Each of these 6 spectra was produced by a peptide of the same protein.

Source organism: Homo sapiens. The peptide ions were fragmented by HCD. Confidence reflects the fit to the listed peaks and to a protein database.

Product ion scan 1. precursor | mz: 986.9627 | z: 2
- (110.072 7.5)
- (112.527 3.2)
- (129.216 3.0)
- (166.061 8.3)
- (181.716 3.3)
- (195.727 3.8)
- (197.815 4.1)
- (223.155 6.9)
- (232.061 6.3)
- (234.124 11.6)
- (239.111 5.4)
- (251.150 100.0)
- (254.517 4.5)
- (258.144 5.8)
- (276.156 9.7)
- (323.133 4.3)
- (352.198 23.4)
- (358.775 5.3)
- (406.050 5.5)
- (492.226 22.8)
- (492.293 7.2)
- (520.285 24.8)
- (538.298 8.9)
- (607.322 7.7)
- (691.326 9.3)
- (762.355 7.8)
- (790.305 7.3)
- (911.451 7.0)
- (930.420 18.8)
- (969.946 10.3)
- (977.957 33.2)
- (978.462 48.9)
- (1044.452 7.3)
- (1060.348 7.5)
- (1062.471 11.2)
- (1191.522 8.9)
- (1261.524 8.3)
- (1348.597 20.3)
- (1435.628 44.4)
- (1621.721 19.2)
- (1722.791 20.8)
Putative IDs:
* LHTSVSSAQGQDAAQSEEK	secure
Labelled peaks:
- b2, 251.150
- precursor-NH3++, 978.462
- y14, 1435.628
- precursor-H2O++, 977.957
- b5-H2O, 520.285
- b3, 352.198
- y4, 492.226
- y17, 1722.791
- y13, 1348.597
- y16, 1621.721
- y18++, 930.420
- y10, 1062.471
- y2, 276.156
- y6, 691.326
- b5, 538.298
- y7, 762.355
- b6-H2O, 607.322
- Imm-H, 110.072
- y10-H2O, 1044.452
- b9, 911.451
- a2, 223.155
- y2-H2O, 258.144

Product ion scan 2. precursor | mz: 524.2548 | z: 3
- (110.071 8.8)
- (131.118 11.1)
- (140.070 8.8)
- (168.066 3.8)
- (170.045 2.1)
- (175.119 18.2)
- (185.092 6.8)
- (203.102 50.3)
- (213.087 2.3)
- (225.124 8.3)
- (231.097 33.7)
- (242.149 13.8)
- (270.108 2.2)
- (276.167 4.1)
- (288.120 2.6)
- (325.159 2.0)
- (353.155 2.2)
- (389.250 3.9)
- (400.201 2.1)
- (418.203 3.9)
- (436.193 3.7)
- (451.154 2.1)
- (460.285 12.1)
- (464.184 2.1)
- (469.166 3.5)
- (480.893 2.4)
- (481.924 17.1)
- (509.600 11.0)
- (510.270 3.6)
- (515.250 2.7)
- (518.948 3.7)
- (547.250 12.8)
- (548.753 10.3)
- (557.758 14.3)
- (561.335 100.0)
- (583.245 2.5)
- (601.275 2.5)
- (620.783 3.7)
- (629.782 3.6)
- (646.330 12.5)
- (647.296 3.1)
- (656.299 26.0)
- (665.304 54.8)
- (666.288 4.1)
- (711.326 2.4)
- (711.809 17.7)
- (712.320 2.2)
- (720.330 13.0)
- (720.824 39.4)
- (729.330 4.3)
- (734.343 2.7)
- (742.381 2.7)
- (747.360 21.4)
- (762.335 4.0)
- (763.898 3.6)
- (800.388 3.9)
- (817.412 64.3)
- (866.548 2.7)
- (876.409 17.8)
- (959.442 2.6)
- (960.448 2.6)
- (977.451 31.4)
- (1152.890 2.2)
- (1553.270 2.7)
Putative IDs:
* IQAGSHTETVEQDR	secure
Labelled peaks:
- y12++, 665.304
- internal TE-CO, 203.102
- y13-NH3++, 720.824
- internal TE, 231.097
- y8, 977.451
- y12-H2O++, 656.299
- y6, 747.360
- y1, 175.119
- y7, 876.409
- y9++, 557.758
- b2, 242.149
- y13-H2O++, 720.330
- y4, 547.250
- y9-H2O++, 548.753
- Imm-H, 110.071
- b2-NH3, 225.124
- y13++, 729.330
- y3, 418.203
- y11-H2O++, 620.783
- y11++, 629.782
- y8-H2O iso1, 960.448
- y8-H2O, 959.442
- y10++, 601.275
- internal TE-H2O, 213.087
- internal AGSH, 353.155

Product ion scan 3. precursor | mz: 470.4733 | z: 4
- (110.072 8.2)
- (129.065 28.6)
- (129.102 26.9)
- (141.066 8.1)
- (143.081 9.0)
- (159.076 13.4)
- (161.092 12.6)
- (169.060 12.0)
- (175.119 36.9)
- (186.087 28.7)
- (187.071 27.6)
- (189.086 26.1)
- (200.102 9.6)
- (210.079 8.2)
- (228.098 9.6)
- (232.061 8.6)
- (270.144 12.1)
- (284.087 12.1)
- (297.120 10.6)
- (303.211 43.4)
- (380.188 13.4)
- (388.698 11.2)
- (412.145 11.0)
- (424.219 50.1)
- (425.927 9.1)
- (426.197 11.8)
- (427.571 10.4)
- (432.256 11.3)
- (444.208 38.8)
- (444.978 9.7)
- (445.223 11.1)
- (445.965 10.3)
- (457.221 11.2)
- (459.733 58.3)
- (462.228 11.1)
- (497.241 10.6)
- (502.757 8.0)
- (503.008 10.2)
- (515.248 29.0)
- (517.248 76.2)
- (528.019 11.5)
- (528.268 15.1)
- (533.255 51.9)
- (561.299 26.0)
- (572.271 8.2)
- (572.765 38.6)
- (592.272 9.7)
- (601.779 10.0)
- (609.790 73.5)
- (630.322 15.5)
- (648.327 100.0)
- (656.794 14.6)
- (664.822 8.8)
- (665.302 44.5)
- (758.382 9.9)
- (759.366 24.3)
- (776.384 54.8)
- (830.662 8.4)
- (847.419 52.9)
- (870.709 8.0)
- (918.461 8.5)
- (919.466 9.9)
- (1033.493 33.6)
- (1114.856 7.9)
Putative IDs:
* TSVSSAQGQDAAQSEEKR	secure
Labelled peaks:
- y5, 648.327
- y9++, 517.248
- y11++, 609.790
- y8++, 459.733
- y6, 776.384
- y7, 847.419
- b6, 533.255
- y7++, 424.219
- y12-NH3++, 665.302
- y2, 303.211
- b5-H2O, 444.208
- y10-NH3++, 572.765
- y1, 175.119
- y9, 1033.493
- b6-H2O, 515.248
- internal QG, 186.087
- internal DA, 187.071
- b2, 189.086
- y4, 561.299
- y6-NH3, 759.366
- y5-H2O, 630.322
- internal SA, 159.076
- y6-NH3++, 380.188
- a2, 161.092
- b3-H2O, 270.144
- y3, 432.256
- y6++, 388.698
- b5, 462.228
- y6-H2O, 758.382
- internal AQ, 200.102
- internal AA, 143.081
- y12-H2O++, 664.822
- y8, 918.461
- y10-H2O++, 572.271
- internal SA-H2O, 141.066

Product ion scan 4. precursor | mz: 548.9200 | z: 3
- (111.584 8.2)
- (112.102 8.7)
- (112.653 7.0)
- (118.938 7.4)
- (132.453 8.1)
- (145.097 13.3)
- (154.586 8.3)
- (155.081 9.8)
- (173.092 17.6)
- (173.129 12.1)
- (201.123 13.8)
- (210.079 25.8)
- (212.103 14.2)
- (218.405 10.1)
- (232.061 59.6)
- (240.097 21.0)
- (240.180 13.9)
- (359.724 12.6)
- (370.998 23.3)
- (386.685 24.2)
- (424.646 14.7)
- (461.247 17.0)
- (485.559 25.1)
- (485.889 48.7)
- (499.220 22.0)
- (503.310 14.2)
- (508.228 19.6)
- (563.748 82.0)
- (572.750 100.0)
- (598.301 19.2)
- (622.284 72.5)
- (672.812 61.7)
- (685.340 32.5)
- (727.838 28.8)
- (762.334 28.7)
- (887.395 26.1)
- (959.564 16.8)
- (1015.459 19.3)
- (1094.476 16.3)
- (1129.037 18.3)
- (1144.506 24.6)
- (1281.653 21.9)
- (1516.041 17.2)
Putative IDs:
* ATQTVEQDSSHQTGR	probable
Labelled peaks:
- y10++, 572.750
- y10-H2O++, 563.748
- y11++, 622.284
- y12++, 672.812
- y6, 685.340
- y13-H2O++, 727.838
- y8, 887.395
- y10, 1144.506
- y7++, 386.685
- y9-H2O++, 499.220
- y9++, 508.228
- y9, 1015.459
- y5, 598.301
- b2, 173.092
- y4, 461.247
- internal TV, 201.123
- a2, 145.097
- internal TV-CO, 173.129
- b2-H2O, 155.081

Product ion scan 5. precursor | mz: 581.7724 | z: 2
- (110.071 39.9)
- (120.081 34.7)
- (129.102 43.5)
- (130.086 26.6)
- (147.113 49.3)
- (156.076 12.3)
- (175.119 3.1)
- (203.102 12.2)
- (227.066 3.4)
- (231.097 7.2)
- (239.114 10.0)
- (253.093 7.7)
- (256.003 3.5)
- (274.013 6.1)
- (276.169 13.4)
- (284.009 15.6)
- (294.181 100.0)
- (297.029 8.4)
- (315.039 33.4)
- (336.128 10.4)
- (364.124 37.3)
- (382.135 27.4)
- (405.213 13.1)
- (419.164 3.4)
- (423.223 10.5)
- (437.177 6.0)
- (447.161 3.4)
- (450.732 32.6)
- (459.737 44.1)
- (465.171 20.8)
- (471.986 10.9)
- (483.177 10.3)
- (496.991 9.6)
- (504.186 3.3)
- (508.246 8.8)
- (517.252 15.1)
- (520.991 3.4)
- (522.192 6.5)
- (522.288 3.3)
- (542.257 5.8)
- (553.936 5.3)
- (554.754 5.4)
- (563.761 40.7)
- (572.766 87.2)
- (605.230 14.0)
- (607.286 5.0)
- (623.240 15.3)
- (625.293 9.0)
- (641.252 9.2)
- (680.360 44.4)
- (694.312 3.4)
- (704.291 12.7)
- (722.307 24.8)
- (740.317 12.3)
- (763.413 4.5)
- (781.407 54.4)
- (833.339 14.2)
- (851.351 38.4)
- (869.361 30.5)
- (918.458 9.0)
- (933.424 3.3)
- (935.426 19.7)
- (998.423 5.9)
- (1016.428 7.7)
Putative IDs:
* EDHTGTVEFK	secure
Labelled peaks:
- y2, 294.181
- precursor-H2O++, 572.766
- y7, 781.407
- y1, 147.113
- y6, 680.360
- y8++, 459.737
- y1-H2O, 129.102
- Imm-H, 110.071
- b8-H2O, 851.351
- b3-H2O, 364.124
- Imm-F, 120.081
- y8-H2O++, 450.732
- b8, 869.361
- b3, 382.135
- y1-NH3, 130.086
- b7-H2O, 722.307
- b4-H2O, 465.171
- b6-H2O, 623.240
- y9++, 517.252
- y2-H2O, 276.169
- y3-H2O, 405.213
- b7, 740.317
- y3, 423.223
- b4, 483.177
- internal HT, 239.114
- b6, 641.252
- y8, 918.458
- y9-H2O++, 508.246
- internal DH, 253.093
- b9, 1016.428
- b5-H2O, 522.192
- b9-H2O, 998.423
- b2-H2O, 227.066
- y4, 522.288

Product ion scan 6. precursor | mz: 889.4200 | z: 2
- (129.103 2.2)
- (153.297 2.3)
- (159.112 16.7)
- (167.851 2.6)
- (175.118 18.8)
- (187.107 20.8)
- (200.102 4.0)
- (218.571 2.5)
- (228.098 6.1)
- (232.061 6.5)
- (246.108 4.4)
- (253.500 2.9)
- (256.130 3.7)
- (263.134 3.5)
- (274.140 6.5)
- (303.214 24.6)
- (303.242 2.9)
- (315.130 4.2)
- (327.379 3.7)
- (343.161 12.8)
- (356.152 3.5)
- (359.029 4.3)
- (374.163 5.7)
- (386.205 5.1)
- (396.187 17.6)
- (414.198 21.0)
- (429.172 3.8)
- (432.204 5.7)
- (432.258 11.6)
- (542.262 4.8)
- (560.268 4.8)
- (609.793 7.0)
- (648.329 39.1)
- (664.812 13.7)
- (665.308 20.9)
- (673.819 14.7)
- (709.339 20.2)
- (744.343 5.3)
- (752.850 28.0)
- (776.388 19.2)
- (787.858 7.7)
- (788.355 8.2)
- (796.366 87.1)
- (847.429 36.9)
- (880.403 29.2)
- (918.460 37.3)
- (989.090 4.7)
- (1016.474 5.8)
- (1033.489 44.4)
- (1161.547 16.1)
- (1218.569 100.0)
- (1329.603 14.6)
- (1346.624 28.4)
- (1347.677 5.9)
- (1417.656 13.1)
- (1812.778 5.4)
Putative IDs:
* SVSSAQGQDAAQSEEKR	secure
Labelled peaks:
- y11, 1218.569
- y15++, 796.366
- y9, 1033.489
- y5, 648.329
- y8, 918.460
- y7, 847.429
- precursor-H2O++, 880.403
- y12, 1346.624
- y14++, 752.850
- y2, 303.214
- b5-H2O, 414.198
- y12-NH3++, 665.308
- b2, 187.107
- y13++, 709.339
- y6, 776.388
- y1, 175.118
- a2, 159.112
- y10, 1161.547
- y12++, 673.819
- y12-NH3, 1329.603
- y12-H2O++, 664.812
- y13, 1417.656
- b4-H2O, 343.161
- y3, 432.258
- y15-NH3++ iso1, 788.355
- y15-NH3++, 787.858
- y11++, 609.793
- b3, 274.140
- internal SSA-H2O, 228.098
- y9-NH3, 1016.474
- internal SSAQ, 374.163
- b5, 432.204
- y14-NH3++, 744.343
- b6, 560.268
- b6-H2O, 542.262
- internal SSA, 246.108
- internal QDA, 315.130
- internal AQ, 200.102
- internal QGQD, 429.172
- b3-H2O, 256.130

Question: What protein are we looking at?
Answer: Cornulin (CRNN, Q9UBG3).

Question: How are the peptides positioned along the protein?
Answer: EDHTGTVEFK (63-72), ATQTVEQDSSHQTGR (238-252), IQAGSHTETVEQDR (349-362), LHTSVSSAQGQDAAQSEEK (460-478), TSVSSAQGQDAAQSEEKR (462-479), SVSSAQGQDAAQSEEKR (463-479).

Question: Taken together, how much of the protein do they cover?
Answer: Residue count: 59 covered of 495 total (12%).